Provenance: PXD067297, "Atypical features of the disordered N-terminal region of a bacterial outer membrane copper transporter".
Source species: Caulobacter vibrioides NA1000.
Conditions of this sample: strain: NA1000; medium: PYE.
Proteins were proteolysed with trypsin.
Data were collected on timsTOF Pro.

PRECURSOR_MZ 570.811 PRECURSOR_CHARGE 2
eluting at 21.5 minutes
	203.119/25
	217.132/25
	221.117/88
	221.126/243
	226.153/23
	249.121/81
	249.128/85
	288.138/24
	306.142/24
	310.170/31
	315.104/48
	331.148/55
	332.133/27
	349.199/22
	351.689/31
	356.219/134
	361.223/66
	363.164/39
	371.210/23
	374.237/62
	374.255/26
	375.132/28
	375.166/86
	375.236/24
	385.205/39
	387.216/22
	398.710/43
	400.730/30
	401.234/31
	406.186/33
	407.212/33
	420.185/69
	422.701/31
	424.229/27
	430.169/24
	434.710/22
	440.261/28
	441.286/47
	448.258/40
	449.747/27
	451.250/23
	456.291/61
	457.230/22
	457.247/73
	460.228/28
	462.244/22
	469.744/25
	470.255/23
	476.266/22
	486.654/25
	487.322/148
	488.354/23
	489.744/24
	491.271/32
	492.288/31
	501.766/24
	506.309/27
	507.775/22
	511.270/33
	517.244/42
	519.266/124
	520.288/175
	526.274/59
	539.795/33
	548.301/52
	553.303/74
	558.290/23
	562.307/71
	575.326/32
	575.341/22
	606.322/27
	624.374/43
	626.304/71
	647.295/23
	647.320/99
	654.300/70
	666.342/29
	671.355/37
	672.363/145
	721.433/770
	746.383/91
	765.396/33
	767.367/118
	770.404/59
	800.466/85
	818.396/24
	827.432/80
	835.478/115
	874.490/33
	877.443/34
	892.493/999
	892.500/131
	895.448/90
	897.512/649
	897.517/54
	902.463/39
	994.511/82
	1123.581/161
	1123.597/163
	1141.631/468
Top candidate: TFGNPHIQVK - 0.99
Modifications: none
Intensity explained: 31%
Bond coverage: 9 of 9
Protein's organism: Caulobacter vibrioides
Peak annotations: a2 221.13, b2 249.12, b3-18 288.14, b3 306.14, y6^2 361.22, y3 374.24, internal-GNPH 406.19, b4 420.19, internal-NPHI 462.24, y4 487.32, b5 517.24, y9^2 520.29, precursor-17^2 562.31, internal-PHIQV 575.33, y5 624.37, a6 626.30, b6 654.30, y6 721.43, y7 835.48, b8-18 877.44, y8 892.50, b8 895.45, b9 994.51